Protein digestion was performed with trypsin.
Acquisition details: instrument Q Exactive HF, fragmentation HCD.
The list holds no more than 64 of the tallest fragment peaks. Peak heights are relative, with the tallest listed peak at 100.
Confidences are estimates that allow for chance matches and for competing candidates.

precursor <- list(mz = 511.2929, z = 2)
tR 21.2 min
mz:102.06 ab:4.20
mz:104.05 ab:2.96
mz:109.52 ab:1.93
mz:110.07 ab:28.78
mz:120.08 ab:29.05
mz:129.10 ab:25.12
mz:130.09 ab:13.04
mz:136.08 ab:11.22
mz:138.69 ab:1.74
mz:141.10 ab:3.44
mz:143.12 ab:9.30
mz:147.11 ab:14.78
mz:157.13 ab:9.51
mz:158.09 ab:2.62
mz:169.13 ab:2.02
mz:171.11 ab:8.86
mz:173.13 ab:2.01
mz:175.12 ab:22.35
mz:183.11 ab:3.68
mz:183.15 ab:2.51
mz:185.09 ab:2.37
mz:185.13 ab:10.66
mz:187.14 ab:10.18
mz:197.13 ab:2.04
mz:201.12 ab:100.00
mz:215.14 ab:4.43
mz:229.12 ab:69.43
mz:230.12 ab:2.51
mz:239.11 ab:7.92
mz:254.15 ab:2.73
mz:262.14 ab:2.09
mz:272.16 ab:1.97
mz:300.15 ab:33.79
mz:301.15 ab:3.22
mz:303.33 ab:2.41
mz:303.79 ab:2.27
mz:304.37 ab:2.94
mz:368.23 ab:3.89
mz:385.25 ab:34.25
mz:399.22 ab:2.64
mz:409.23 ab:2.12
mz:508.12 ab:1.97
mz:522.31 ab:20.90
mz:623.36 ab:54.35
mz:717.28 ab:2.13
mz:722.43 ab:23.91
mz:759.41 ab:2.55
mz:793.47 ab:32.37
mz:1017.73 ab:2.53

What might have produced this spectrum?
1. DLAVTHPIR (0.99)

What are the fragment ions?
175.12 y1+
385.25 y3+
522.31 y4+
623.36 y5+
722.43 y6+
793.47 y7+
229.12 b2+
300.15 b3+
399.22 b4+
158.09 y1-NH3+
368.23 y3-NH3+
201.12 a2+
272.16 a3+
143.12 int AV-CO
157.13 int LA-CO
171.11 int AV
185.13 int LA
239.11 int TH
110.07 imm. H

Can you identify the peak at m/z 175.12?
m/z 175.12 is y1+: the last residue (R), charge 1+.

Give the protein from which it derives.
14-3-3 domain-containing protein (PCOR1329_LOCUS65287, A0ABN9WB24, Prorocentrum cordatum), residues 347 to 355 (not unique: other genes encoding it, 6).